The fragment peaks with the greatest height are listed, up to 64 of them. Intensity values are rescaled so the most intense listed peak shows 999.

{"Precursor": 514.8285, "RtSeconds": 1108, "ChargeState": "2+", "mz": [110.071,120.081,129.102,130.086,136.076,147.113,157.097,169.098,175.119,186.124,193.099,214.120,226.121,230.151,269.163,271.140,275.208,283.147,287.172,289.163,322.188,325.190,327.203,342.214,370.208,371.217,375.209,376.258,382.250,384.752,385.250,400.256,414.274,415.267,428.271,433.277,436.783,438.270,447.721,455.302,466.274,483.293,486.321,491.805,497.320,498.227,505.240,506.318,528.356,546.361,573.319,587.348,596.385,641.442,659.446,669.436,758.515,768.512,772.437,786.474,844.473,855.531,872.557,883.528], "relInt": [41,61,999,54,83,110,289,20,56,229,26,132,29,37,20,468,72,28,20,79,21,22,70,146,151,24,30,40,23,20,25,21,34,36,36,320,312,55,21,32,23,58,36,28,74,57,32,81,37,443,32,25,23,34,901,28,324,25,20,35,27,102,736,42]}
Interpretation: GVNVLLGTKK
Confidence: very strong, 99%
Mods: none | Molecular formula: C46H85N13O13 | Precursor mass error: +3.4 ppm
Matched peaks:
a2: 129.102
y1-NH3: 130.086
y1: 147.113
b2: 157.097
internal VN-CO: 186.124
internal VN: 214.120
internal TK: 230.151
internal GTK-H2O: 269.163
b3: 271.140
y2: 275.208
internal GTK: 287.172
internal NVL: 327.203
a4: 342.214
b4: 370.208
y3: 376.258
internal LGTK: 400.256
y4-H2O: 415.267
y8-NH3++: 428.271
y4: 433.277
y8++: 436.783
b5: 483.293
y9++: 486.321
precursor-NH3++: 506.318
y5-H2O: 528.356
y5: 546.361
y6: 659.446
y7: 758.515
y8-NH3: 855.531
y8: 872.557

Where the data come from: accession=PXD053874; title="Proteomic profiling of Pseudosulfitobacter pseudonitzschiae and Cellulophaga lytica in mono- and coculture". Species in the dataset: Cellulophaga lytica and Pseudosulfitobacter pseudonitzschiae. Experimental condition: material: cells from agar colonies; medium: RMAR agar (1.2% agar). Protease for the digest: trypsin. The fragmentation method was HCD, and the measurements were made on Orbitrap Exploris 480.